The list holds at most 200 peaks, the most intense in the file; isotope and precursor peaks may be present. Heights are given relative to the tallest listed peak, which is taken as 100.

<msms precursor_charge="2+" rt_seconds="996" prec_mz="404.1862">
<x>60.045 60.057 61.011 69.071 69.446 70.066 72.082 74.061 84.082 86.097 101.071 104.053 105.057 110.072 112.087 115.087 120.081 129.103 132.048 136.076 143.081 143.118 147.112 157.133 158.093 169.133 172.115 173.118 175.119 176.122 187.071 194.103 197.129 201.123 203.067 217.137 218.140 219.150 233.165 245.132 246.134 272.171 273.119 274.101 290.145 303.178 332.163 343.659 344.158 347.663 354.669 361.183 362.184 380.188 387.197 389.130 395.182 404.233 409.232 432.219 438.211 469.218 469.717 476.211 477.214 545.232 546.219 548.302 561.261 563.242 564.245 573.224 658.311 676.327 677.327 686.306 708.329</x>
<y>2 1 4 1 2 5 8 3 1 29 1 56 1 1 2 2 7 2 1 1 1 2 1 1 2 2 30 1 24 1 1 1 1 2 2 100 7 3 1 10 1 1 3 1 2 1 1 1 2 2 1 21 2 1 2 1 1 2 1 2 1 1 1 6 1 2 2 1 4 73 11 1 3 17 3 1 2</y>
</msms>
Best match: MLSDADR
Probability: 0.99
Other candidates: n/a
PTMs: none | Elemental formula: C31H54N10O13S | Calculated mass: 806.3593 Da | Intensity explained: 79% | Neutral mass: 806.358 Da | Stretches of unproven order: none
Fragment assignments: 60.045 is Imm-S, 86.097 is Imm-L/I, 104.053 is Imm-M, 105.057 is Imm-M M+1, 112.087 is Imm-R-NH3, 158.093 is y(1)-NH3+, 175.119 is y(1)+, 176.122 is y(1)+ M+1, 187.071 is int(DA), 201.123 is int(LS), 203.067 is int(SD), 217.137 is a(2)+, 218.140 is a(2)+ M+1, 245.132 is b(2)+, 246.134 is b(2)+ M+1, 273.119 is y(2)-NH3+, 274.101 is int(SDA), 290.145 is y(2)+, 332.163 is b(3)+, 344.158 is y(3)-NH3+, 361.183 is y(3)+, 362.184 is y(3)+ M+1, 389.130 is int(SDAD), 395.182 is precursor-H2O++, 476.211 is y(4)+, 477.214 is y(4)+ M+1, 545.232 is y(5)-H2O+, 546.219 is y(5)-NH3+, 563.242 is y(5)+, 564.245 is y(5)+ M+1, 658.311 is y(6)-H2O+, 676.327 is y(6)+, 677.327 is y(6)+ M+1

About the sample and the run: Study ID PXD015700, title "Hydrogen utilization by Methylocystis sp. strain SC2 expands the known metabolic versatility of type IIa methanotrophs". Taxonomy: Methylocystis hydrogenophila. Sample details: strain: SC2; material: cells. The enzyme used for digestion was trypsin. Source instrument: Q Exactive.